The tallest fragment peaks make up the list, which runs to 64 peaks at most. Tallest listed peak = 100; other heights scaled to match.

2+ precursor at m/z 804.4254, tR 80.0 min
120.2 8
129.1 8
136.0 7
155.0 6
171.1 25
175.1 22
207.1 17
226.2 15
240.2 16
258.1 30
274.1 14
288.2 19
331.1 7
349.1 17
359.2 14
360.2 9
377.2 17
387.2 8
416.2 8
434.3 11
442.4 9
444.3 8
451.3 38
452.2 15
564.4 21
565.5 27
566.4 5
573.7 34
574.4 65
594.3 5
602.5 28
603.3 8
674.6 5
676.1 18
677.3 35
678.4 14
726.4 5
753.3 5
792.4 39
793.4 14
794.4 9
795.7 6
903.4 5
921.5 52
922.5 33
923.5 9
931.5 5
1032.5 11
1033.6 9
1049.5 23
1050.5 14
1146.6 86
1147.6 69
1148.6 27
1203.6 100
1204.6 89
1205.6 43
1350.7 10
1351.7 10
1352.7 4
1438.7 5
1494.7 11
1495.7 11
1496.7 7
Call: IGSFGPQEDLLYLR [very high, 99%]
Mods: none
Precursor error: +0.5 ppm
Share of listed intensity explained: 72%
Bond coverage: 13 of 13
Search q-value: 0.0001
Neutral mass: 1606.836 Da
Order not fixed by the main ion series: none
Assignments:
y10: 1203.6
y10 isotope: 1204.6
y9: 1146.6
y9 isotope: 1147.6
y7: 921.5
y6: 792.4
y3: 451.3
y5: 677.3
y9²⁺: 573.7
y7 isotope: 922.5
b3: 258.1
y10²⁺: 602.5
b2: 171.1
y8: 1049.5
y1: 175.1
y4: 564.4
y2: 288.2
y11²⁺: 676.1
a4: 377.2
b3-H2O: 240.2
y3 isotope: 452.2
y5 isotope: 678.4
y6 isotope: 793.4
y8 isotope: 1050.5
a5 or y3-NH3: 434.3
y13: 1494.7
y13 isotope: 1495.7
y8-NH3: 1032.5
y11 isotope: 1351.7
y11: 1350.7
b5-H2O: 444.3
Imm-F: 120.2
b4-H2O: 387.2
Imm-Y: 136.0
b9: 931.5

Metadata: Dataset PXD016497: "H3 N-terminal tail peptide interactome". Sample source (organism): Xenopus laevis. The sample: material: egg extract; extract: biotinylated H3.3 N-terminal tail peptide pull-down, streptavidin beads. Digested with trypsin. Instrument: Orbitrap Fusion; fragmentation: HCD. Fragment m/z values are accurate only to about 0.5.